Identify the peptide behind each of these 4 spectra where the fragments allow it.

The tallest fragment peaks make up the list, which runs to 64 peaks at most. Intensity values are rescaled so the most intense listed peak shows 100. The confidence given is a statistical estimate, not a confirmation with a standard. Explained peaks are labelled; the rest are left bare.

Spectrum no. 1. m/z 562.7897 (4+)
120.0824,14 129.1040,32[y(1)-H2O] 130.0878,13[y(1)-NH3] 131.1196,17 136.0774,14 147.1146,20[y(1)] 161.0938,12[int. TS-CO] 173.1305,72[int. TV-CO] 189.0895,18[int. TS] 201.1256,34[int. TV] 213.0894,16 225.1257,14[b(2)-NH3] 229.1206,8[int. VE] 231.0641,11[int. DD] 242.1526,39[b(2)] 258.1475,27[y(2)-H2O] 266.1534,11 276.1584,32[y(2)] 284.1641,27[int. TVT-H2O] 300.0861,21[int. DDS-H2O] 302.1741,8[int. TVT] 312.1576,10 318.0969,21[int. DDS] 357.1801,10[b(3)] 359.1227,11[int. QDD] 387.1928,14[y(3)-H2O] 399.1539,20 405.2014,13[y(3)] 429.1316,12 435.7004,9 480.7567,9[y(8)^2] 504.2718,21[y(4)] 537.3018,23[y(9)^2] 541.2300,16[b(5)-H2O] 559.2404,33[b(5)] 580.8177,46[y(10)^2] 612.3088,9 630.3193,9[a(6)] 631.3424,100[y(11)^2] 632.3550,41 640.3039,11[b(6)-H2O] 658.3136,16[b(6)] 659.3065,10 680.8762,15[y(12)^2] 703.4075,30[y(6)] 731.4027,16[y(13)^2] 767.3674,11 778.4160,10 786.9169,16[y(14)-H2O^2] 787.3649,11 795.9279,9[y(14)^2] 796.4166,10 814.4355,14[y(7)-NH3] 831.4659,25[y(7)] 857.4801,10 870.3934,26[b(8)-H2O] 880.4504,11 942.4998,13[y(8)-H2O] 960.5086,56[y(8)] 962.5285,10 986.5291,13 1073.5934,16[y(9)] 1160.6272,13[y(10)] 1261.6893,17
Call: LQDDSVETVTSIEQAKVEEK (0.99)

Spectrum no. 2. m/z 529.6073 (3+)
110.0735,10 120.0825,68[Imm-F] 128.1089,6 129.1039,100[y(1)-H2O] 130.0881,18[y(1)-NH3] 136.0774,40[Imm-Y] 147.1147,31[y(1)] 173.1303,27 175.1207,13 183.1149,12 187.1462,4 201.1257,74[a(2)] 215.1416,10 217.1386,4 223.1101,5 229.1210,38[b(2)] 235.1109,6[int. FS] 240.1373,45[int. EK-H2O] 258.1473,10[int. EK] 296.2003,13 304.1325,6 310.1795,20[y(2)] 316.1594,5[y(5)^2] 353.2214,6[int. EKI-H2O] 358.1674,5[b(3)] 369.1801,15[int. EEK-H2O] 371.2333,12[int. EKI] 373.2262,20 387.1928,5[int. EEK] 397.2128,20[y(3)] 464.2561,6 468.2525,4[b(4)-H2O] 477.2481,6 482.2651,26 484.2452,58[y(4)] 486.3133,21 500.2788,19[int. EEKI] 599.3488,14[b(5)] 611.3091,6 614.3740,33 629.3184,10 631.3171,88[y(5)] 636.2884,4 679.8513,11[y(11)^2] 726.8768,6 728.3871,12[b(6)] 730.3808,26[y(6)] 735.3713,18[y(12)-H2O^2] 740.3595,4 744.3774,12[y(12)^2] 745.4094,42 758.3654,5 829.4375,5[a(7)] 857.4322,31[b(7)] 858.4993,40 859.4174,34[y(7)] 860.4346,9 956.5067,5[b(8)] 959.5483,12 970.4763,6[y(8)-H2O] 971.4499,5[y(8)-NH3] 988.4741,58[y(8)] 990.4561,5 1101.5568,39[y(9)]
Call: VEEKIQ[+0.9840]EVFSSYK (0.99)

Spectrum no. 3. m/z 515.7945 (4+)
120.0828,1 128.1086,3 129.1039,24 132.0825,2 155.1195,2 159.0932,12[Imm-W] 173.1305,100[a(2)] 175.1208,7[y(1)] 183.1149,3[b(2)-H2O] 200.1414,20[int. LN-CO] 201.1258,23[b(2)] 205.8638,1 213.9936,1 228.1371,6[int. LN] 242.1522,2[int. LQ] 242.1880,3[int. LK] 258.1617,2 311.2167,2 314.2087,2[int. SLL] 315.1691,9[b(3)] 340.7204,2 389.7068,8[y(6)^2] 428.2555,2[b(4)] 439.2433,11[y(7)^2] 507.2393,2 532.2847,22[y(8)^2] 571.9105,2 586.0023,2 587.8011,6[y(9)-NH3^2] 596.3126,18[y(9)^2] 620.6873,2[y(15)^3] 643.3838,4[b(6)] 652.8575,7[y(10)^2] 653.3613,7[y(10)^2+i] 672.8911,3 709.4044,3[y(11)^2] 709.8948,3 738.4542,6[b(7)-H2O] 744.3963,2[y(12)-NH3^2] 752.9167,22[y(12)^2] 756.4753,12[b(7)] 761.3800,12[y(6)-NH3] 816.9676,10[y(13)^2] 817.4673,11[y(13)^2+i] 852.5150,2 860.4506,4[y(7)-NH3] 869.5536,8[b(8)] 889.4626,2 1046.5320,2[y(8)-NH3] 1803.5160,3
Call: SLNLKSLLQWVTSRQMR (0.99)

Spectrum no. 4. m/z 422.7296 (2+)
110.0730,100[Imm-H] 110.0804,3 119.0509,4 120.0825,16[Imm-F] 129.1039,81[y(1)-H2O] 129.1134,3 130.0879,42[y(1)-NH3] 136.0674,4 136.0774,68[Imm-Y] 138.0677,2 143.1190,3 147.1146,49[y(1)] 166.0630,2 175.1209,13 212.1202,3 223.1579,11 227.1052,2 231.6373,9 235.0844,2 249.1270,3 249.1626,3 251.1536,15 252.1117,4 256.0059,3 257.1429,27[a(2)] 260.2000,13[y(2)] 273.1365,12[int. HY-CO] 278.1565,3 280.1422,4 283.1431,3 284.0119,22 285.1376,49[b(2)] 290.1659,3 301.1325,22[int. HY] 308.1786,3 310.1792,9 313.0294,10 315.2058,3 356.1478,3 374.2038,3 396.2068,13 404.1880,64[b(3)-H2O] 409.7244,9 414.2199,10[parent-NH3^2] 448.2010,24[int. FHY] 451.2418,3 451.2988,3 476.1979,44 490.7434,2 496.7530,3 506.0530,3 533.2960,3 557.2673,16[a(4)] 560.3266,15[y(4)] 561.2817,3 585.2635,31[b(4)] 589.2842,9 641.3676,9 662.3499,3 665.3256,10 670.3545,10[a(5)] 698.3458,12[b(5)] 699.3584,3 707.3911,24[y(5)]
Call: HFHYLK (0.70)

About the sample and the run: The specimen is from Homo sapiens. The protease used was trypsin. The spectra were recorded with HCD fragmentation.